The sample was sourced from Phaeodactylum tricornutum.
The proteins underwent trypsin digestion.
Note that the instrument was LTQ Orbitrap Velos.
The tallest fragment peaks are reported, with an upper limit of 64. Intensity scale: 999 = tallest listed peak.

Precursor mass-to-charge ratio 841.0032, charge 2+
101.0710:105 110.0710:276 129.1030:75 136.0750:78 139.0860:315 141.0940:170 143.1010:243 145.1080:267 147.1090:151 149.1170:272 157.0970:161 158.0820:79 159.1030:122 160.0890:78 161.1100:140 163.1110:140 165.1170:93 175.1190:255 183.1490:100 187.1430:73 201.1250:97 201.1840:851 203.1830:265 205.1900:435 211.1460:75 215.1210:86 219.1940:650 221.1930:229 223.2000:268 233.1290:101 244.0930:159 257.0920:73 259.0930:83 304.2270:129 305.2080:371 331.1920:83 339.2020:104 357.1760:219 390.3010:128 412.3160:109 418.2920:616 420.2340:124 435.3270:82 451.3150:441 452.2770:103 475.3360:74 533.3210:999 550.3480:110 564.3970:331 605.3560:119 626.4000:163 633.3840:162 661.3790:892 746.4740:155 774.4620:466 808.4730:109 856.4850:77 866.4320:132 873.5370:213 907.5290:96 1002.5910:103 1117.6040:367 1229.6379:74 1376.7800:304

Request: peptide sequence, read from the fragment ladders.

For precursor m/z 841.0032 and charge 2+: neutral mass 1679.992 Da.

y series (read from the C-terminus; start 19.018, water plus a proton):
y1 451.3150: +432.2972 = K(+304.21)
y2 564.3970: +113.0820 = L/I
y4 808.4730: +244.0760 = a gap consistent with D + E, or M(+15.99) + P
y5 907.5290: +99.0560 = V
What is left from the last y ion to MH+: 773.47 = an unresolved gap

The b-ion series, read from the N-terminus, with a start of 1.007 (one proton):
b1 418.2920: +417.2847 = L/I with the terminal +304.21
b2 533.3210: +115.0290 = D
b3 661.3790: +128.0580 = Q
b4 774.4620: +113.0830 = L/I
b5 873.5370: +99.0750 = V
b6 1002.5910: +129.0540 = E
b7 1117.6040: +115.0130 = D
Last b -> MH+ - H2O (whole peptide): 545.38 = a gap consistent with K(+304.21) + L/I

Assigned peptide [+304.2054]-IDQIVEDLK[+304.2054], theoretical mass 1679.992 Da. Caveat: nothing in these steps tells L from I.

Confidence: confident, 99%
Interpreted peaks: 533.3210 b2 | 661.3790 b3 | 418.2920 b1 | 774.4620 b4 | 451.3150 y1 | 1117.6040 b7 | 564.3970 y2 | 357.1760 DQI internal | 873.5370 b5 | 633.3840 a3 | 390.3010 a1 | 808.4730 y4 | 101.0710 imm(Q) | 1002.5910 b6 | 907.5290 y5